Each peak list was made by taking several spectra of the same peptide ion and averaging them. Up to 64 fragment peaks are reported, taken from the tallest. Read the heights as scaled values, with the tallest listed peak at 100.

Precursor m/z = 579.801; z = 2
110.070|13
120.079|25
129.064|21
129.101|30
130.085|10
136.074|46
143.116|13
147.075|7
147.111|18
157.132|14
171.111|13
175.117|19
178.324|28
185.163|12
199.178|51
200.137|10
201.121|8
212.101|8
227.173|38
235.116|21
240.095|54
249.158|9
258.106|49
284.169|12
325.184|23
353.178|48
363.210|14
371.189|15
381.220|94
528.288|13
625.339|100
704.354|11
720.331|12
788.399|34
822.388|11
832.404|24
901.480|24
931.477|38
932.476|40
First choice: EQLYPFPHK
ID confidence: almost certain
Alternative assignments: none close
Modifications: none; Elemental formula: C56H79N13O14; Explained intensity: 60%; Source protein: 2-oxoglutarate dehydrogenase E1 component (sucA, P0AFG3); Order taken from the database: E1-Q2
Interpreted peaks: 625.339 -> y5, 381.220 -> y3, 240.095 -> b2-H2O, 258.106 -> b2, 353.178 -> b3-H2O, 136.074 -> immonium Y, 788.399 -> y6, 129.101 -> y1-H2O, 120.079 -> immonium F, 901.480 -> y7, 235.116 -> int. PH, 147.111 -> y1, 371.189 -> b3, 363.210 -> y3-H2O, 110.070 -> immonium H, 528.288 -> y4, 284.169 -> y2, 130.085 -> y1-NH3

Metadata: Species sampled: Escherichia coli. Fragmentation method: HCD.